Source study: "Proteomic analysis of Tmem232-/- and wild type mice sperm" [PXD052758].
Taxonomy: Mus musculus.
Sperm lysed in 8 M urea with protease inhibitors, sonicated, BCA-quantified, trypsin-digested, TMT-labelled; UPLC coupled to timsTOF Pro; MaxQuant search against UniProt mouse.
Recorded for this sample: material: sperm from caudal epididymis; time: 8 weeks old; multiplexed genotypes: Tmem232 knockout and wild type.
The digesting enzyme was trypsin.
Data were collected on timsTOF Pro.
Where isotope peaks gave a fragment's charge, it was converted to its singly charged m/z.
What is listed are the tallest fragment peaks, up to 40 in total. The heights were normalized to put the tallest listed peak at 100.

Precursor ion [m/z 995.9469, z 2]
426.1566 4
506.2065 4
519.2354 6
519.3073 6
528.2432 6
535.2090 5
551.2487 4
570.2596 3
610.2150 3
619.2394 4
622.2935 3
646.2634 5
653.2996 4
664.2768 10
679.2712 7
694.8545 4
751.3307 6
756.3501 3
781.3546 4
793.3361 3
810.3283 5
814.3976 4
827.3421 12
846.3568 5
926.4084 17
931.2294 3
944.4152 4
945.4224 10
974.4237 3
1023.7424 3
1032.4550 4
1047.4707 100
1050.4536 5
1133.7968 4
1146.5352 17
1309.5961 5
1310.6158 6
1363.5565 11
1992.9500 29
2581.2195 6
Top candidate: GMTFSSAYVPSALC[Carbamidomethyl]C[Carbamidomethyl]PSR, 0.90
Calculated mass: 1989.8747 Da
Matched intensity: 54%
Cleavages seen: 5 of 17
From protein: N-acetylglucosamine-6-sulfatase (Gns, Q8BFR4)
Protein's organism: Mus musculus
Precursor neutral mass: 1989.879 Da
Ion assignments: 506.2065 b_5-H2O; 519.2354 y_4; 664.2768 b_7-H2O; 679.2712 y_5; 827.3421 b_8-H2O; 846.3568 y_7-NH3; 926.4084 b_9-H2O; 944.4152 b_9; 1047.4707 y_9; 1146.5352 y_10; 1309.5961 y_11